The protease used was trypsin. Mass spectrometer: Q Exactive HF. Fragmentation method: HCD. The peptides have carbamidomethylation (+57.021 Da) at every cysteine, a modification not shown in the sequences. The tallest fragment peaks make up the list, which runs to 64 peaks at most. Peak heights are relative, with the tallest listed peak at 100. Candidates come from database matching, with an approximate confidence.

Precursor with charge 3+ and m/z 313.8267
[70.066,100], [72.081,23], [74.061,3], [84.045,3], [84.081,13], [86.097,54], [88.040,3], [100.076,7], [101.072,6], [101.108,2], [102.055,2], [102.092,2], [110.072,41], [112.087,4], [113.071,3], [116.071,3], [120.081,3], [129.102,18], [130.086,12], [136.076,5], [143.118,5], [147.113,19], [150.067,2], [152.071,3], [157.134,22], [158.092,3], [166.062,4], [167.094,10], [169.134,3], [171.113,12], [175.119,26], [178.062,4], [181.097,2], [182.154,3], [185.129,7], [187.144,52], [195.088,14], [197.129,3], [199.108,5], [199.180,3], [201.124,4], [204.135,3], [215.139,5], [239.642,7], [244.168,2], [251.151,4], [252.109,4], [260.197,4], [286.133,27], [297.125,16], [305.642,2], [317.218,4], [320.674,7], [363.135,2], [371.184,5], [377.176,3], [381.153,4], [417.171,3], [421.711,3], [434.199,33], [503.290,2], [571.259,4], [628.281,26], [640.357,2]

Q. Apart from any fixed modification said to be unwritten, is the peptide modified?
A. Negative.

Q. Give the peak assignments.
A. 70.066 imm P, 74.061 imm T, 86.097 imm L/I, 88.040 imm D, 110.072 imm H, 112.087 imm R-NH3, 158.092 y1-NH3, 167.094 int(GH-CO), 171.113 a2, 175.119 y1, 181.097 b2-H2O, 187.144 int(TI-CO), 195.088 int(GH), 197.129 int(TI-H2O), 199.108 b2, 215.139 int(TI), 252.109 int(GHG), 286.133 y5^2, 305.642 y6-H2O^2, 371.184 y7^2, 377.176 y3, 417.171 y4-NH3, 421.711 y8^2, 434.199 y4, 571.259 y5, 628.281 y6

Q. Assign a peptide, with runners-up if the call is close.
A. PTIGHGSDR
Certainty: very strong, 99%

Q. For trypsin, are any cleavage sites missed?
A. No site was missed.

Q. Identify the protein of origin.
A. 60S ribosomal protein L32 (rpl-32, Q22716, Caenorhabditis elegans), residues 55 to 63.